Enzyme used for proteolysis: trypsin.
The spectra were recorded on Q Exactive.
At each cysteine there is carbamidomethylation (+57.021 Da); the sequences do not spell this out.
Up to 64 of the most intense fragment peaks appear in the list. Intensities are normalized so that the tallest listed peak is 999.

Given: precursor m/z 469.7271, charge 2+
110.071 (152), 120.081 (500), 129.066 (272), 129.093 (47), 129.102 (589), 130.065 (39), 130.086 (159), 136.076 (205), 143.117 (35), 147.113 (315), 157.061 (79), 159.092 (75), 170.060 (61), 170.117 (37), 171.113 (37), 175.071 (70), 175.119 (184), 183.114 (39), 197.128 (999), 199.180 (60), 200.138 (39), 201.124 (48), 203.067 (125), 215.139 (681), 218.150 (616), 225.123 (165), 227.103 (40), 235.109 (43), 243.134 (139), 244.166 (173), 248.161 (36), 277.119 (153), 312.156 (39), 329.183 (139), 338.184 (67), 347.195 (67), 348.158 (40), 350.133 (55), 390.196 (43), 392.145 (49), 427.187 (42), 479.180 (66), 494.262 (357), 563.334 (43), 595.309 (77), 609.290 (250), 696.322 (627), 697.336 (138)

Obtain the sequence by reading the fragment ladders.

The precursor is at m/z 469.7271, its charge is 2+, and its neutral mass is 937.440 Da.

y-ion series, C-terminus onward, starting at 19.018 (water plus a proton):
y1 147.113: +128.095 = K
y2 218.150: +71.037 = A
y3 347.195: +129.045 = E
y4 494.262: +147.067 = F
y5 609.290: +115.028 = D
y6 696.322: +87.032 = S
Taking the last y ion from MH+ leaves 242.12 = perhaps E + L/I, or K + N (order unknown)

Result: [242.12 Da]SDFEAK, incomplete where a mass is shown.

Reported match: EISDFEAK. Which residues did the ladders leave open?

242.12: EI, 242.127 by calculation
The whole peptide comes to 937.439 Da, against 937.440 measured.

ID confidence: 0.99
Matched peaks:
| m/z | ion |
|---|---|
| 120.081 | imm(F) |
| 129.102 | y1-H2O |
| 130.086 | y1-NH3 |
| 147.113 | y1 |
| 175.071 | internal-SD-CO |
| 200.138 | y2-H2O |
| 201.124 | y2-NH3 |
| 203.067 | internal-SD |
| 215.139 | a2 |
| 218.150 | y2 |
| 225.123 | b2-H2O |
| 243.134 | b2 |
| 277.119 | internal-FE |
| 312.156 | b3-H2O |
| 329.183 | y3-H2O |
| 347.195 | y3 |
| 348.158 | internal-FEA |
| 350.133 | internal-SDF |
| 392.145 | internal-DFE |
| 427.187 | b4-H2O |
| 479.180 | internal-SDFE |
| 494.262 | y4 |
| 609.290 | y5 |
| 696.322 | y6 |